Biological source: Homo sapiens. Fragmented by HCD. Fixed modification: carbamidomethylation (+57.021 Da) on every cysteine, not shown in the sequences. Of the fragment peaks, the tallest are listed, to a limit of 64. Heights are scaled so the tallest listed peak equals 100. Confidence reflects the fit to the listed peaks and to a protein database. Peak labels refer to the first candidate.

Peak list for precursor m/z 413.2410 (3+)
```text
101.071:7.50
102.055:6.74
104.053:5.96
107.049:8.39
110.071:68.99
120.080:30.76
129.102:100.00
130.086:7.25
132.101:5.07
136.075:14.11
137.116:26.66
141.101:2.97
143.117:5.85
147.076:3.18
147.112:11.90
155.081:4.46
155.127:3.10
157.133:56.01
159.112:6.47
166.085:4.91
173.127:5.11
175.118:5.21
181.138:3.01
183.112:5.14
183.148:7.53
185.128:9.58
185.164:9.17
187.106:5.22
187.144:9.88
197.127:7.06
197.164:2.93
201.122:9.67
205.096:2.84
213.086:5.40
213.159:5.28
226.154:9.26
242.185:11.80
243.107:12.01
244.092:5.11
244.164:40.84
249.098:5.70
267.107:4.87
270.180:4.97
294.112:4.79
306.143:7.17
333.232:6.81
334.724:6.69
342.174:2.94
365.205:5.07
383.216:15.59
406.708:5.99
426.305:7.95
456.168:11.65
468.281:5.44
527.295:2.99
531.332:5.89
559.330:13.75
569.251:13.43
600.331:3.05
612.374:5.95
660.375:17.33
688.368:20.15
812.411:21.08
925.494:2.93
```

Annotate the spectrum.
Imm-Q = 101.071, y1-H2O = 129.102, y1-NH3 = 130.086, y1 = 147.112, a2 = 157.133, b2 = 185.128, y2-H2O = 226.154, y2 = 244.164, y7^2 = 406.708, b4 = 426.305, int PDDQ = 456.168, y4-NH3 = 468.281, y9^2 = 527.295, int PDDQI = 569.251, y5 = 600.331, y7 = 812.411, y8 = 925.494

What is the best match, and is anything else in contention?
AIKLPDDQIPK [99%]

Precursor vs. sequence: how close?
The theoretical value, m/z 413.2432, yields a relative error of -5.3 ppm.

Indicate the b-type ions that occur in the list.
b2 and b4.

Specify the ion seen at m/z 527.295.
The peak at m/z 527.295 is y9^2: the last 9 residues (KLPDDQIPK), charge 2+.

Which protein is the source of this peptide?
ATP-dependent 6-phosphofructokinase, platelet type (PFKP, Q01813), residues 398 to 408.